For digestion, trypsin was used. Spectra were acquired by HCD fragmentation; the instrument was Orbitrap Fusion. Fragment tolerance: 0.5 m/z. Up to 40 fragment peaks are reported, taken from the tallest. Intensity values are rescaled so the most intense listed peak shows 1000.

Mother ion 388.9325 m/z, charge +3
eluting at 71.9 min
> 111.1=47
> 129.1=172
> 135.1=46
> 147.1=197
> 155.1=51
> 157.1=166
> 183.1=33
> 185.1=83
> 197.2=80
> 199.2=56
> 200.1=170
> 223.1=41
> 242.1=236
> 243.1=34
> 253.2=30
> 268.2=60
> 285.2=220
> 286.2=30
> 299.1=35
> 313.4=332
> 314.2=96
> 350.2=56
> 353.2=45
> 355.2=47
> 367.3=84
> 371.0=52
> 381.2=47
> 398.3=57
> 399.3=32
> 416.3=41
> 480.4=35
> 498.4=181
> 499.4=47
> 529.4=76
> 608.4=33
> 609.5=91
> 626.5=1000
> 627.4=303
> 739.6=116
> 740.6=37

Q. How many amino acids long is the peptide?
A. A total of 11 residues.

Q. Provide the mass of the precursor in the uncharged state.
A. 1163.776 Da, from (m/z − 1.00728) × 3.

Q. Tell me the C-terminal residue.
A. K = lysine.

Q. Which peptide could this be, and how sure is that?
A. IAGALIPLRIK, probability 0.99

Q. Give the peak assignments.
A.
* 147.1 = y1 +K
* 416.3 = y3 +RI
* 529.4 = y4 +L
* 626.5 = y5 +P
* 739.6 = y6 +I
* 185.1 = b2 +IA
* 242.1 = b3 +G
* 129.1 = y1-H2O
* 609.5 = y5-NH3
* 157.1 = a2 or b4^2
* 285.2 = a4 or y7^3
* 313.4 = b4 or y5^2
* 627.4 = y5+i
* 740.6 = y6+i

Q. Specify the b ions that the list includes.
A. b2 and b3.